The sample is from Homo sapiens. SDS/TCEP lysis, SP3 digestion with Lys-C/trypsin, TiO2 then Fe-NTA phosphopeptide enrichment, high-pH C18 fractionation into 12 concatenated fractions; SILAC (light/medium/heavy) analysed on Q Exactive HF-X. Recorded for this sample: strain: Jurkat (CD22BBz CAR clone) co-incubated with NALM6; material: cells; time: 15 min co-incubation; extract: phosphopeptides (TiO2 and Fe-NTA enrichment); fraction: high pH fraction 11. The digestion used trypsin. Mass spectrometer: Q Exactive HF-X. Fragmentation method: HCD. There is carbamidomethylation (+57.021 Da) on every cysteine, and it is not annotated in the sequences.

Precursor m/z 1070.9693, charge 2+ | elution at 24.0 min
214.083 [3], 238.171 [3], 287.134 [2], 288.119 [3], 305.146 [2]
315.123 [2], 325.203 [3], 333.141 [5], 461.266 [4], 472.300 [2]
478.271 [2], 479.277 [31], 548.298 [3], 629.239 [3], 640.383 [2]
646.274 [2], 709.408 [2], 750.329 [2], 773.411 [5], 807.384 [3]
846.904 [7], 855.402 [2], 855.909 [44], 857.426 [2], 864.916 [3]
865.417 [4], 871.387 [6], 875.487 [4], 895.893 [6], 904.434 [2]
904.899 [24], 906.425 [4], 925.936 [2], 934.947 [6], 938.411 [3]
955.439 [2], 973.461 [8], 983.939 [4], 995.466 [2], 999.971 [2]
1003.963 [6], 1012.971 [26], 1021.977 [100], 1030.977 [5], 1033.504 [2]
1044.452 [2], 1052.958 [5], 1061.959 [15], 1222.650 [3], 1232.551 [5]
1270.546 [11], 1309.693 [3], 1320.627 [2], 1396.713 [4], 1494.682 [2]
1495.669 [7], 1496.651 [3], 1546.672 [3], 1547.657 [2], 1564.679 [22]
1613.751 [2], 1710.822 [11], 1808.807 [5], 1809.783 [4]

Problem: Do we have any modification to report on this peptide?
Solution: Yep: a heavy SILAC label on R13, phosphorylation on S16 and a SILAC label on K21.

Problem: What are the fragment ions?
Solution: {"b3-H2O": 214.083, "y2": 238.171, "internal GTE": 288.119, "a4": 305.146, "y3": 325.203, "b4": 333.141, "y5-H2O": 461.266, "y5": 479.277, "y6-H3PO4": 548.298, "b7-H2O": 629.239, "y6": 646.274, "y8-H3PO4": 773.411, "y16-H3PO4 2+": 807.384, "y17-H3PO4 2+": 855.909, "y8": 871.387, "y17-H2O 2+": 895.893, "y17 2+": 904.899, "y18-H3PO4 2+": 906.425, "y19-H3PO4 2+": 934.947, "y18 2+": 955.439, "y19 2+": 983.939, "prec-H3PO4 2+": 1021.977, "y9": 1033.504, "prec-H2O 2+": 1061.959, "y12-H3PO4": 1222.650, "b13": 1270.546, "y13-H3PO4": 1309.693, "y12": 1320.627, "y14-H3PO4": 1396.713, "y14": 1494.682, "b15": 1495.669, "b16-H3PO4": 1564.679, "y16-H3PO4": 1613.751, "y17-H3PO4": 1710.822, "y17": 1808.807}

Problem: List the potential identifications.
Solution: SSGTPGCSSGTER[+6.0201]PQS[+79.9663]PGSSK[+4.0251], probability 99%